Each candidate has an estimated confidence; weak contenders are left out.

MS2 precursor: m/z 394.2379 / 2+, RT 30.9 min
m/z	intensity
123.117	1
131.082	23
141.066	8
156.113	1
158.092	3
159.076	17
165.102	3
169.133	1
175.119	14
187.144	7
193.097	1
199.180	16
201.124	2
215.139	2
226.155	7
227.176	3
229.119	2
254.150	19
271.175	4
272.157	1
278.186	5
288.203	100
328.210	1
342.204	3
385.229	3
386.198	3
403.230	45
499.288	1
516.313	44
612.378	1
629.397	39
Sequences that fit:
1. GTLIDLR, probability 99%
Mods: none; Formula: C34H62N10O11; Precursor error: +1.6 ppm; Matched intensity: 94%; Cleavages seen: 5 of 6; Protein's organism: Escherichia coli; Precursor neutral mass: 786.461 Da; Stretches of unproven order: G1-T2
Peak identities:
123.117	1	?
131.082	23	a2
141.066	8	b2-H2O
156.113	1	?
158.092	3	y1-NH3
159.076	17	b2
165.102	3	?
169.133	1	?
175.119	14	y1
187.144	7	internal-TL-CO
193.097	1	?
199.180	16	internal-LI-CO
201.124	2	internal-ID-CO
215.139	2	internal-TL
226.155	7	?
227.176	3	internal-LI
229.119	2	internal-ID
254.150	19	b3-H2O
271.175	4	y2-NH3
272.157	1	b3
278.186	5	?
288.203	100	y2
328.210	1	?
342.204	3	internal-LID
385.229	3	precursor-H2O^2
386.198	3	y3-NH3
403.230	45	y3
499.288	1	y4-NH3
516.313	44	y4
612.378	1	?
629.397	39	y5

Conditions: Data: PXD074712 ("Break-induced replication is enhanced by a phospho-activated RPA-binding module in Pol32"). Organisms in this study: Escherichia coli and Saccharomyces cerevisiae. Trx-Pol32 RBM kinase reactions were reduced with TCEP, alkylated with iodoacetamide, desalted, digested with trypsin, cleaned up on C18, with optional TiO2 phosphopeptide enrichment. nanoLC on PepMap Neo C18, Orbitrap Exploris 480 with FAIMS, DDA HCD. Sample details: material: recombinant Trx-Pol32 RBM (aa 248-264) fusion protein expressed in E. coli; treatment: in vitro kinase reaction with TAP-tagged Cdc7. Enzyme used for proteolysis: trypsin. Which instrument and fragmentation? Orbitrap Exploris 480 and HCD.